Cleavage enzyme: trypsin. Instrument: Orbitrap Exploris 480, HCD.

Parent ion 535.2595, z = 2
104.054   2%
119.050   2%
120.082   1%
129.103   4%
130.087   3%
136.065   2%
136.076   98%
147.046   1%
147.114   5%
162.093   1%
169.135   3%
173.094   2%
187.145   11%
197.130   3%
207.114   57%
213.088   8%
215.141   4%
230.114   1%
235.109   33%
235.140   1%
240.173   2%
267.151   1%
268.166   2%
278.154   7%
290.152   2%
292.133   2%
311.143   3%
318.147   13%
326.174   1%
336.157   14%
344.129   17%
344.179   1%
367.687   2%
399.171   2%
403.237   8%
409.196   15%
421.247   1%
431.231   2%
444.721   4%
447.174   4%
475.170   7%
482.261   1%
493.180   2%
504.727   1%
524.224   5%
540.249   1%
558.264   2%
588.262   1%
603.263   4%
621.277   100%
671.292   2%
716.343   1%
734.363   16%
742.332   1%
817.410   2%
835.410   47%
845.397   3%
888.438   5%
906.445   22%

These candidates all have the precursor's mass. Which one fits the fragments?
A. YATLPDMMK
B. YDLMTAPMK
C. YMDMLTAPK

YATLPDMMK, candidate A. Totals of matched b and y ions: 12 for A, 3 for B and 2 for C.

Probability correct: 0.99
Assigned peaks:
147.114	y1
278.154	y2
409.196	y3
524.224	y4
621.277	y5
311.143	y5++
734.363	y6
367.687	y6++
835.410	y7
906.445	y8
235.109	b2
336.157	b3
129.103	y1-H2O
130.087	y1-NH3
603.263	y5-H2O
888.438	y8-H2O
444.721	y8-H2O++
318.147	b3-H2O
431.231	b4-H2O
207.114	a2
173.094	int(AT)
187.145	int(TL-CO)
197.130	int(TL-H2O)
213.088	int(PD)
215.141	int(TL)
326.174	int(LPD)
344.129	int(PDM)
475.170	int(PDMM)
104.054	M immonium
136.076	Y immonium